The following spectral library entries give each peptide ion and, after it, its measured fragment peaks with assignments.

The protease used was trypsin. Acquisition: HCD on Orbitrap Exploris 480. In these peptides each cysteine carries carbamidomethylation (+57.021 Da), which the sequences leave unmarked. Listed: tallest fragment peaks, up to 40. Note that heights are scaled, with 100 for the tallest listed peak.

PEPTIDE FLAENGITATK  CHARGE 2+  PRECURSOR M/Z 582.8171
• 904.472|100 "y9"
• 233.164|89 "a2"
• 120.081|79 "F immonium"
• 173.128|45
• 965.467|44
• 261.159|39 "b2"
• 833.436|25 "y8"
• 836.426|20
• 704.393|18 "y7"
• 201.123|18
• 664.341|13
• 735.380|12
• 420.246|12 "y4"
• 175.119|12
• 157.134|11 "int. LA-28"
• 136.076|11
• 185.128|10 "int. LA"
• 129.102|9 "y1-18"
• 590.351|9 "y6"
• 1017.558|9 "y10"
• 816.410|8 "y8-17"
• 947.457|8
• 159.091|8
• 780.889|7
• 147.113|7 "y1"
• 101.071|7
• 332.198|7 "b3"
• 517.271|6
• 887.459|6
• 110.071|6
• 173.093|6 "int. TA"
• 886.467|6 "y9-18"
• 533.271|6
• 977.443|6
• 201.087|6 "int. AE"
• 534.283|5
• 734.361|5
• 104.053|5
• 319.198|5 "y3"
• 501.278|5
Estimated confidence: 99%

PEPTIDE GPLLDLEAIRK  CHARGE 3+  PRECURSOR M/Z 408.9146
• 127.086|100 "a2"
• 155.081|65 "b2"
• 844.487|49 "y7"
• 487.334|46 "y4"
• 616.377|38 "y5"
• 199.180|36 "int. LL-28"
• 479.289|23 "y8^2"
• 535.830|22 "y9^2"
• 102.055|22 "E immonium"
• 729.460|22 "y6"
• 342.201|15 "int. LLD"
• 201.123|15 "int. LD-28"
• 227.175|14 "int. LL"
• 416.298|14 "y3"
• 422.747|13 "y7^2"
• 229.117|12 "int. LD"
• 268.165|12 "b3"
• 514.369|12
• 627.454|12
• 439.254|11 "int. PLLD"
• 365.234|11 "y6^2"
• 401.287|10
• 488.344|10
• 183.149|9 "int. PL-28"
• 161.092|8
• 187.107|8
• 303.213|8 "y2"
• 957.569|7 "y8"
• 244.170|7 "y4^2"
• 175.119|7
• 496.277|6 "b5"
• 189.087|6
• 147.112|6 "y1"
• 359.239|6
• 240.169|5 "a3"
• 211.144|5 "int. PL"
• 598.371|5 "y5-18"
• 299.686|5 "y5-18^2"
• 284.159|5
• 120.081|5
Estimated confidence: 99%

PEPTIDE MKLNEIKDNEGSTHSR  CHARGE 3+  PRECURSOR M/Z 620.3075
• 129.102|100
• 800.389|54 "y14^2"
• 644.311|23 "y6"
• 743.848|23 "y13^2"
• 260.142|19 "b2"
• 104.053|17 "M immonium"
• 1002.423|16 "y9"
• 357.176|11 "int. LNE"
• 373.226|11 "b3"
• 1130.517|10 "y10"
• 791.884|9 "y14-17^2"
• 565.764|9 "y10^2"
• 622.306|9 "y11^2"
• 864.439|8 "y15^2"
• 887.390|8 "y8"
• 587.288|8 "y5"
• 735.336|6 "y13-17^2"
• 270.181|6
• 773.355|6 "y7"
• 686.825|6 "y12^2"
• 215.120|5
• 791.379|5 "y14-18^2"
• 834.405|5
• 399.208|5 "y3"
• 262.151|5 "y2"
• 175.120|4 "y1"
• 729.392|4 "b6"
• 244.092|4 "int. NE"
• 500.259|4 "y4"
• 614.632|4 "p-17^3"
• 577.304|4
• 228.134|4 "int. LN"
• 677.817|4 "y12-18^2"
• 243.114|3 "b2-17"
• 288.135|3
• 355.216|3 "b3-18"
• 576.630|3 "y15^3"
• 322.660|3 "y6^2"
• 833.417|3
• 554.262|2
Estimated confidence: 99%

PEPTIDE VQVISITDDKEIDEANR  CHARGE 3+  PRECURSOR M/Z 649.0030
• 228.134|100 "b2"
• 859.433|68 "y15^2"
• 753.356|52 "y13^2"
• 1041.499|48
• 809.899|47 "y14^2"
• 913.441|47
• 117.102|31
• 750.377|30
• 327.202|25 "b3"
• 211.107|24 "b2-17"
• 657.330|22
• 101.071|20 "Q immonium"
• 231.113|19
• 1305.594|19 "y11"
• 120.081|19
• 653.299|18 "y11^2"
• 846.398|17 "y7"
• 970.455|17
• 984.478|15
• 813.380|15
• 489.242|15 "y4"
• 679.340|15
• 914.948|13 "y16-17^2"
• 717.352|13 "y6"
• 175.119|13 "y1"
• 604.267|12 "y5"
• 499.762|12
• 576.282|12
• 185.165|12
• 709.840|11 "y12^2"
• 257.123|10
• 129.102|10
• 200.139|9 "a2"
• 1204.543|9 "y10"
• 802.392|9
• 640.302|9
• 1505.701|9 "y13"
• 998.516|9
• 848.897|9
• 302.147|9
Estimated confidence: 99%